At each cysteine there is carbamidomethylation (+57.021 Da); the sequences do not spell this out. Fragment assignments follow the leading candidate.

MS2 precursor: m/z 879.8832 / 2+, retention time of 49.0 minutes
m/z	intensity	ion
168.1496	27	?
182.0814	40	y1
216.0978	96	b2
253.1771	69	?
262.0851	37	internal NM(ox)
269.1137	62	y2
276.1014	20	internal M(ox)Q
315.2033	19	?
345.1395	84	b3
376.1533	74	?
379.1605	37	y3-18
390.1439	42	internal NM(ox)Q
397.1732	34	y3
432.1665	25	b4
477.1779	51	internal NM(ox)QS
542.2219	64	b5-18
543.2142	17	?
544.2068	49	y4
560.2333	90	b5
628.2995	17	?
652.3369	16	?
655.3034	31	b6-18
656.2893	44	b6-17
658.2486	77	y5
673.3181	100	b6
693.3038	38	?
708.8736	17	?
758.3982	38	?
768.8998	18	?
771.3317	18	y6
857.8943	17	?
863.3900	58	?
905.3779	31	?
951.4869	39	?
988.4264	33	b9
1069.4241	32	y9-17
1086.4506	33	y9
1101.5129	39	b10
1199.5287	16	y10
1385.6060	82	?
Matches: {"TNESQISNNINM(ox)QSY": 0.99}
Modified residues: oxidation on M12
Chemical formula: C70H111N21O30S
Monoisotopic mass: 1757.7526 Da
Precursor error: -0.5 ppm
Matched intensity: 67%
Cleavages seen: 11 of 14
Organism: Homo sapiens
Residues the ladder does not order: T1-N2, S7-N9

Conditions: The sample under study is from Homo sapiens. Sample details: strain: U2OS; extract: His10-SUMO-2 conjugate purification (denaturing). The data were collected using HCD fragmentation.